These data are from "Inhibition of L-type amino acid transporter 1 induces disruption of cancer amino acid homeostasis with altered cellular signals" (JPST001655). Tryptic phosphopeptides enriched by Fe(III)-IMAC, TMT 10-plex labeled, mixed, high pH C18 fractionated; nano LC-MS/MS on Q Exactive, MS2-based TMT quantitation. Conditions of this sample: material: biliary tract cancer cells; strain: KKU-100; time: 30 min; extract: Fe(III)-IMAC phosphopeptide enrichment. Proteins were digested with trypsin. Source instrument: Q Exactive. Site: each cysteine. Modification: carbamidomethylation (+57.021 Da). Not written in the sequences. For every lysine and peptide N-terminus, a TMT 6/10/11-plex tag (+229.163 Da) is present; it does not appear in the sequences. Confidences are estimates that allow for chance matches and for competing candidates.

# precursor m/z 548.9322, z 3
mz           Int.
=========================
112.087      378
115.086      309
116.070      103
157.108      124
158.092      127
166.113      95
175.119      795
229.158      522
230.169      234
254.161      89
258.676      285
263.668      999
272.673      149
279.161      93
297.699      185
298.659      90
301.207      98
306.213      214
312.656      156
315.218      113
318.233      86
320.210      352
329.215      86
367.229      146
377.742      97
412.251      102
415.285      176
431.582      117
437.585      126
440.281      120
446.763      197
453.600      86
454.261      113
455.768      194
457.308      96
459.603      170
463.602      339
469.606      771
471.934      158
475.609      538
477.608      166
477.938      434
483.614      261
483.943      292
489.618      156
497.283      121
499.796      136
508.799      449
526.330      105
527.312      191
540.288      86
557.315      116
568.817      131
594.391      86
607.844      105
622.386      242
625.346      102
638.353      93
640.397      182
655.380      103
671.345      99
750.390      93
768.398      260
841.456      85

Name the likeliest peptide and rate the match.
ARSLPS(+79.97)S(+79.97)PERR
Assignment confidence: probable

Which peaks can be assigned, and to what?
175.119 → y1
166.113 → y2^2
557.315 → y4
279.161 → y4^2
301.207 → b1
457.308 → b2
229.158 → b2^2
272.673 → b3^2
329.215 → b4^2
377.742 → b5^2
157.108 → y1-H2O
158.092 → y1-NH3
540.288 → y4-NH3
440.281 → b2-NH3
526.330 → b3-H2O
527.312 → b3-NH3
263.668 → b3-H2O^2
640.397 → b4-NH3
320.210 → b4-H2O^2
412.251 → b6-H3PO4^2
112.087 → imm. R-NH3
230.169 → cleaved tag

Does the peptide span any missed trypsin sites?
2 found, after R2 and R10.

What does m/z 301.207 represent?
At m/z 301.207: b1, corresponding to the first residue (A), charge 1+.

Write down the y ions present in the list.
y1, y2 and y4.